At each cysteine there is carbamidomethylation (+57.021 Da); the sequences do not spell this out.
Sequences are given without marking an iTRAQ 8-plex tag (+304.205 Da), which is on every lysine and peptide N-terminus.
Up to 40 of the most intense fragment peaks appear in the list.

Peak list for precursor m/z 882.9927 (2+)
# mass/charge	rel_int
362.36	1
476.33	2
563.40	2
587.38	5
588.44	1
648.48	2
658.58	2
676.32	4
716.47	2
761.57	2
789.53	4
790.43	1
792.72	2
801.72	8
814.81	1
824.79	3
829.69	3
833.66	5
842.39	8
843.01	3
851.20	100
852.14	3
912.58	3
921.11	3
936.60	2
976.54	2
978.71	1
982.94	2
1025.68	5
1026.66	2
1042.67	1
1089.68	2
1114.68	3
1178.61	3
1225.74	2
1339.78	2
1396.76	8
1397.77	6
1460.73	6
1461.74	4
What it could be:
#1 GNSIIM[Oxidation]LEALERV, probability 90%
Mods: oxidation on M6
Molecular formula: C69[13C]7H133N20[15N]O24S
Monoisotopic mass: 1763.9758 Da
Precursor error: -2.8 ppm
Backbone bonds with an ion: 6 of 12
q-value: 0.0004
Neutral mass: 1763.971 Da
Order not shown by the fragments: G1-N2, L7-E8, A9-V13
Marked peaks:
m/z 476.33: b2
m/z 563.40: b3
m/z 587.38: y5
m/z 588.44: y5 iso1
m/z 658.58: b4-18
m/z 676.32: b4
m/z 789.53: b5
m/z 790.43: b5 iso1
m/z 936.60: b6
m/z 1089.68: y9
m/z 1178.61: b8

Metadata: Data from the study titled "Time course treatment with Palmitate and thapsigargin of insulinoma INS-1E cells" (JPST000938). The sample is from Rattus rattus. Conditions of this sample: material: INS-1E insulinoma cells; strain: INS-1E. Protease: trypsin. Acquisition: CID on LTQ Orbitrap Velos. Fragments were measured at unit resolution, so match them within 0.5 m/z.